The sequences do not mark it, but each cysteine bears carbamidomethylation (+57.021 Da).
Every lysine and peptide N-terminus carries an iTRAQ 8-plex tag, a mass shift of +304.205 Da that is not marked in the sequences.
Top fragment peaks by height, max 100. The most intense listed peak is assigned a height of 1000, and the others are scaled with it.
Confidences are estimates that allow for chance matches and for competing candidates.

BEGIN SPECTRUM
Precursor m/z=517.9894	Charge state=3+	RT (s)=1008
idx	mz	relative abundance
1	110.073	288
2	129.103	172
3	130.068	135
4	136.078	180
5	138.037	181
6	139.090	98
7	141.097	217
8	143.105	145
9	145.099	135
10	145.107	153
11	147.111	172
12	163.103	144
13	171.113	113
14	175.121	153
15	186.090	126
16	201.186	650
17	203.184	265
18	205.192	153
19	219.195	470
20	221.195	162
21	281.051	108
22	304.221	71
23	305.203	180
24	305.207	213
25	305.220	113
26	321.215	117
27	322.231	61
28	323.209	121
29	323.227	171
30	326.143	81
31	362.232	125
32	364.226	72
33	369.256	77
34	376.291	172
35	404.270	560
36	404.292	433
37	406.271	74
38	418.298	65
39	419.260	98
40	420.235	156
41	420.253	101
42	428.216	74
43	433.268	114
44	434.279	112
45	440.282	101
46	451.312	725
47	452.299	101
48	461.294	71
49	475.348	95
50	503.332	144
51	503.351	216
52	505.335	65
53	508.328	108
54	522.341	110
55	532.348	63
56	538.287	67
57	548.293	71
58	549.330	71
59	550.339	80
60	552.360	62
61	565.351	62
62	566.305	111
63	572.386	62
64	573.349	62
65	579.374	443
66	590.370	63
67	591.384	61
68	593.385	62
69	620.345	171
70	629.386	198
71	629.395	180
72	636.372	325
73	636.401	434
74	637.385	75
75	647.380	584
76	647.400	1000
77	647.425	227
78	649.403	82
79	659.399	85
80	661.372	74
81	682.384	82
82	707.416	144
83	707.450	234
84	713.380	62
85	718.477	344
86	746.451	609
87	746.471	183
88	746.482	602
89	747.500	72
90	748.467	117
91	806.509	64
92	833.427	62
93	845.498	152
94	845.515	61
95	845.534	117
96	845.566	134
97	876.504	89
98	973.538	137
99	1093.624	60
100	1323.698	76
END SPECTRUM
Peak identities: 451.312 = y(1), 579.374 = y(3), 636.401 = y(4), 806.509 = y(6), 503.351 = b(2), 590.370 = b(3), 647.400 = b(4), 746.471 = b(5), 845.534 = b(6), 505.335 = y(2)-NH3, 629.395 = b(4)-H2O, 376.291 = a(1), 475.348 = a(2), 718.477 = a(5)
Assignment: VVSGVVAGGAK, 0.99
Molecular formula: C55[13C]14H122N18[15N]2O19 | Mass error: -9.1 ppm | Intensity explained: 23% | From protein: Uncharacterized protein (DS421_19g665770, A0A6B9VBK0) | Organism: Arachis hypogaea | Neutral mass: 1550.946 Da | Order taken from the database: V1-V2, G9-A10

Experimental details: The sample was taken from Arachis hypogaea. The sample: run type: fraction series; material: shell; extract: high-pH reversed-phase peptide fraction; itraq channels: mixed treatment conditions. Proteins were cut into peptides with trypsin. Analysis was carried out on TripleTOF 5600.